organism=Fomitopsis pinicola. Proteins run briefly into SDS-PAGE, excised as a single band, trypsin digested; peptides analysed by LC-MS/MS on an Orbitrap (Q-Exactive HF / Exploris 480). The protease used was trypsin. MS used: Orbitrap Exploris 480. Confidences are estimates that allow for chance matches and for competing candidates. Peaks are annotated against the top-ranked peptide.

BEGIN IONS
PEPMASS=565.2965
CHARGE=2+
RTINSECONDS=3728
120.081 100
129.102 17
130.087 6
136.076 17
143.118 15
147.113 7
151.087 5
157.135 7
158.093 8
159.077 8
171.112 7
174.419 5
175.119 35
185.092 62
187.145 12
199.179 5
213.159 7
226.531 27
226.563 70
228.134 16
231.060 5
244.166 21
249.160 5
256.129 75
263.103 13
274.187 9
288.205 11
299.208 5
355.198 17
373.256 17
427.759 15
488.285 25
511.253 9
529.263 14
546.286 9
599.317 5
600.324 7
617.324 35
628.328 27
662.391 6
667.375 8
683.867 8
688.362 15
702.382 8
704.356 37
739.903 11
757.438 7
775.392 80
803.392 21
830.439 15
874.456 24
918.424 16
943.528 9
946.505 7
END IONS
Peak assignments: int(AV-CO) (143.118), y1-NH3 (158.093), int(AS) (159.077), int(AV) (171.112), y1 (175.119), b2 (185.092), a3 (228.134), b3 (256.129), y2 (288.205), b4 (355.198), y4-NH3 (529.263), y4 (546.286), y5-H2O (599.317), y5 (617.324), y6 (704.356), y7 (775.392), y8 (874.456)
Match: (ac)-AAAVASAEEIR - 99%
Modified residues: acetylation on the N-terminus | Formula: C47H80N14O18 | Precursor error: +0.8 ppm | Explained intensity: 44% | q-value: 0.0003 | Protein match: Septin-type G domain-containing protein (FOMPIDRAFT_1024398, S8FL02) | Location: 2-12 | Neutral mass: 1128.578 Da | Order not shown by the fragments: A1-A2
Probable co-eluting peptide: KAVDDVFDDAEDVVR, charge 3, m/z 564.94; its peaks: y2 (274.187), b3 (299.208), y3 (373.256), y4 (488.285), b6 (628.328), y6 (688.362), y7 (803.392)